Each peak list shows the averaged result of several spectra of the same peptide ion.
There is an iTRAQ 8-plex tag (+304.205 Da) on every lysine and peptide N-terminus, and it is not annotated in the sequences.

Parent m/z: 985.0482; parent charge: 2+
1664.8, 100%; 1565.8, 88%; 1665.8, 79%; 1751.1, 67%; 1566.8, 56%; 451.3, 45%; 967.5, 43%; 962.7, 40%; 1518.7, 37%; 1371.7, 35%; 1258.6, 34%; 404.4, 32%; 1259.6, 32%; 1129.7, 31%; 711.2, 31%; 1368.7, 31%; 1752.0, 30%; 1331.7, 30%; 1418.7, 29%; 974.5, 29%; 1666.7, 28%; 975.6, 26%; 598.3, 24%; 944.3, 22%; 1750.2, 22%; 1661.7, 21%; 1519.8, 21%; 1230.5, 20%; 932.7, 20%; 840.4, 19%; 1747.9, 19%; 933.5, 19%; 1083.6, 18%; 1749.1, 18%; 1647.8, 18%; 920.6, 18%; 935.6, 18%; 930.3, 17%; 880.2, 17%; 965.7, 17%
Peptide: VFSTFNEELFK
Confidence in the match: confident
Chemical formula: C79[13C]14H141N19[15N]2O25
Calculated mass: 1968.0818 Da
Matched intensity: 45%
Cleavages seen: 9 of 10
Order taken from the database: N6-E7
Identified fragments: y10 = 1565.8, y10 13C = 1566.8, y1 = 451.3, b10 = 1518.7, b9 = 1371.7, b8 = 1258.6, b1 = 404.4, b8 13C = 1259.6, b7 = 1129.7, y3 = 711.2, y8 = 1331.7, y9 = 1418.7, y2 = 598.3, b10 13C = 1519.8, y7 = 1230.5, y4 = 840.4, y6 = 1083.6

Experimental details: The sample was obtained from Arabidopsis thaliana. The fragmentation method was CID. Fragments were measured at unit resolution, so match them within 0.5 m/z.